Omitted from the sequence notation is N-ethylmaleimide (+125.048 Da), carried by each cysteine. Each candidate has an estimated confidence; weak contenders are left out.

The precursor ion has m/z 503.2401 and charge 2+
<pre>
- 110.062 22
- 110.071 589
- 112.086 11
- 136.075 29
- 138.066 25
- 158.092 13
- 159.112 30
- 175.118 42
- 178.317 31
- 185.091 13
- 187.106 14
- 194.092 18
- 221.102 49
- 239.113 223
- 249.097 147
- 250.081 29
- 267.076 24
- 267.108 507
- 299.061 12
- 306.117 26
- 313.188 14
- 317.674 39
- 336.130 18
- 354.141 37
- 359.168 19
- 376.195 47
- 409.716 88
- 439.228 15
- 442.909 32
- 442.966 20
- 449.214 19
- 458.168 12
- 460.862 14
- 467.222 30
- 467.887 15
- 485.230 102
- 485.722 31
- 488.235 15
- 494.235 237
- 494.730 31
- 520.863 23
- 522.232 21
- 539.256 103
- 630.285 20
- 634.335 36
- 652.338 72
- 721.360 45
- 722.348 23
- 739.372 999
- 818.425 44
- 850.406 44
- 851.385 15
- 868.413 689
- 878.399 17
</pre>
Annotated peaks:
* 110.07 = imm(H)
* 112.09 = imm(R-17)
* 136.08 = imm(Y)
* 158.09 = y1-17
* 175.12 = y1
* 239.11 = a2
* 249.10 = b2-18
* 267.11 = b2
* 336.13 = b3-18
* 354.14 = b3
* 359.17 = b6^2
* 376.20 = y3
* 439.23 = a4
* 449.21 = b4-18
* 467.22 = b4
* 494.24 = precursor-18^2
* 494.73 = precursor-17^2
* 522.23 = y4-17
* 539.26 = y4
* 630.29 = b5
* 634.34 = y5-18
* 652.34 = y5
* 721.36 = y6-18
* 722.35 = y6-17
* 739.37 = y6
* 850.41 = y7-18
* 851.39 = y7-17
* 868.41 = y7
Putative peptide: HESLYSNR, 99%
Calculated mass: 1004.4676 Da
Precursor mass error: -1.9 ppm
Intensity explained: 84%
Bonds covered: 7 of 7
Measured neutral mass: 1004.466 Da
Order not shown by the fragments: none

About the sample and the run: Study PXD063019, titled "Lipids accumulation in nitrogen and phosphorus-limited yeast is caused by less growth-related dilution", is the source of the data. The study's record names Yarrowia lipolytica and Rhodotorula toruloides. Conditions of this sample: strain: IFO0880; material: cells; method: label-free data-dependent acquisition, Orbitrap Fusion Lumos. Proteins were subjected to digestion with trypsin. Peptides were fragmented with HCD.